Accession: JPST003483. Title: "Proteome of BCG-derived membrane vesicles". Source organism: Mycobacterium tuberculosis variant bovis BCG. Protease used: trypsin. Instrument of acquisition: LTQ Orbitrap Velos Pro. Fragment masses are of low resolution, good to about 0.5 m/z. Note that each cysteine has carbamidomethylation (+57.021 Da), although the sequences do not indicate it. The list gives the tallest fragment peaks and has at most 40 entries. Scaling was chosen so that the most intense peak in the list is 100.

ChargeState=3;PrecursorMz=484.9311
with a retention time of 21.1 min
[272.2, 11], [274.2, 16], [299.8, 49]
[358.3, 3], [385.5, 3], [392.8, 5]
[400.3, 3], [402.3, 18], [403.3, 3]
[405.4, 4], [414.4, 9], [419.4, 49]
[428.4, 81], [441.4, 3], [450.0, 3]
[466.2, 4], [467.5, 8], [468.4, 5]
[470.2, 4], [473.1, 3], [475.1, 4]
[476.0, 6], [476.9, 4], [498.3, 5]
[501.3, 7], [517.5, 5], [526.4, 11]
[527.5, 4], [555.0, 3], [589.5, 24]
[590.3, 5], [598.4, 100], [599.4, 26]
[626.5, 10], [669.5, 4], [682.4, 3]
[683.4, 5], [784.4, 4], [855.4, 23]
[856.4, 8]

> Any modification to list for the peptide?
Modifications to report: none.

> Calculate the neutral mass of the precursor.
Taking the proton mass 1.00728 off the m/z and then multiplying by 3 gives 1451.771 Da.

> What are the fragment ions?
y2 (274.2), y4 (402.3), y5 (501.3), y6 (598.4), y6^2 (299.8), y7 (669.5), b4 (400.3), b7 (683.4), b8 (784.4), b8^2 (392.8), b9 (855.4), b9^2 (428.4), b11^2 (526.4), b12^2 (555.0), b9-H2O^2 (419.4), y4+i (403.3), y6+i (599.4), b9+i (856.4)

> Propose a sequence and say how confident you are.
  GKVDPGETAPVGAVR (prob. 0.99)

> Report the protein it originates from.
8-oxo-(d)GTP phosphatase (mutT1, P9WIY3), residues 54 to 68.

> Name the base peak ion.
That's y6 at m/z 598.4, in other words the last 6 residues (PVGAVR), charge 1+.

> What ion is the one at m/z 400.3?
You are looking at b4 at m/z 400.3, which corresponds to the first 4 residues (GKVD), charge 1+.

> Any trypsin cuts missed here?
Uncut after K2; total 1.